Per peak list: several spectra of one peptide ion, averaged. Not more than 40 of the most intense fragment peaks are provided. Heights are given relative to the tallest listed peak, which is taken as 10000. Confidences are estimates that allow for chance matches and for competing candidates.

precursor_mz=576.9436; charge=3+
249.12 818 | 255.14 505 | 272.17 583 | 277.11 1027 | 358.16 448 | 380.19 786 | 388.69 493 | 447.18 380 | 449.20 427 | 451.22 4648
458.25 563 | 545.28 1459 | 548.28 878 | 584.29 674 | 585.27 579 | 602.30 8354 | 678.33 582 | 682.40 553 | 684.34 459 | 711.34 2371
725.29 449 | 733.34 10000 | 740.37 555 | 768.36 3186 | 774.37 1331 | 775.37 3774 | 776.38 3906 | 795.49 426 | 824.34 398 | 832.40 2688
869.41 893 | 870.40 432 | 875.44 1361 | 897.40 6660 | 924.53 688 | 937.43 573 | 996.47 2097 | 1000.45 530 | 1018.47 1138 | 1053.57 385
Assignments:
272.17: y2 +PR
458.25: y3 +W
545.28: y4 +S
602.30: y5 +G
733.34: y6 +M
832.40: y7 +V
1018.47: y9 +GE
380.19: b3 +HEL
451.22: b4 +A
548.28: b5 +P
711.34: b6 +Y
768.36: b7 +G
897.40: b8 +E
449.20: b8++
996.47: b9 +V
584.29: y5-H2O
585.27: y5-NH3
358.16: y6-H2O++
1000.45: y9-H2O
740.37: a7
869.41: a8
447.18: internal PYGE
870.40: a8 isotope
Call: HELAPYGEVMGSWPR - 99%
Modified residues: none; Matched intensity: 74%; Bond coverage: 11 of 14

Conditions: This sample is of Zea mays origin. These are CID spectra.